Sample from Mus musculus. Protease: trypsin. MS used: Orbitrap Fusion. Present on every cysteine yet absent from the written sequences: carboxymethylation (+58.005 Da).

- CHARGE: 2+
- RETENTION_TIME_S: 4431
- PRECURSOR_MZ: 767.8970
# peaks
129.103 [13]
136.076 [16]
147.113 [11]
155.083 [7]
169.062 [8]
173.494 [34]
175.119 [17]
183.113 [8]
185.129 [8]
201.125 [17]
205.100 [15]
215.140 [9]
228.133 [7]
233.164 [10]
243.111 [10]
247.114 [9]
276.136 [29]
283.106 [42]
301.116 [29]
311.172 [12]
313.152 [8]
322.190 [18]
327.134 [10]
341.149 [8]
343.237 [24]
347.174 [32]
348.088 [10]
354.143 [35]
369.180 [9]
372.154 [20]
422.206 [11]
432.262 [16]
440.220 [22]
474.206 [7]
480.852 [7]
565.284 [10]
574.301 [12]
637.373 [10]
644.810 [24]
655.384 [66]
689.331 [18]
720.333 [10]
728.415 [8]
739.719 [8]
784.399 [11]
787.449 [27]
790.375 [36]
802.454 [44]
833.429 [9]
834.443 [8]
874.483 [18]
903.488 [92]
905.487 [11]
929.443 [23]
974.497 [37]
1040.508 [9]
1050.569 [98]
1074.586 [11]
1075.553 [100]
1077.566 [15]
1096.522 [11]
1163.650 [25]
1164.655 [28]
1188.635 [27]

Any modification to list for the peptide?
No.

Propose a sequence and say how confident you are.
1. FGAAITALTDINGDR	99%

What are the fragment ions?
y1 +R at 175.119, y5 at 574.301, y6 +D at 689.331, y7 +T at 790.375, y9 +AL at 974.497, y10 +T at 1075.553, b2 +FG at 205.100, b3 +A at 276.136, b4 +A at 347.174, b11 at 1074.586, b12 +N at 1188.635

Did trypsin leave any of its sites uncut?
No.

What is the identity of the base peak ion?
Identity of m/z 1075.553: y10 - the last 10 residues (TALTDINGDR), charge 1+.

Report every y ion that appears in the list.
y1, y5, y6, y7, y9 and y10.

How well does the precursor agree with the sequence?
m/z calculated: 767.8966. Resulting error: +0.5 ppm.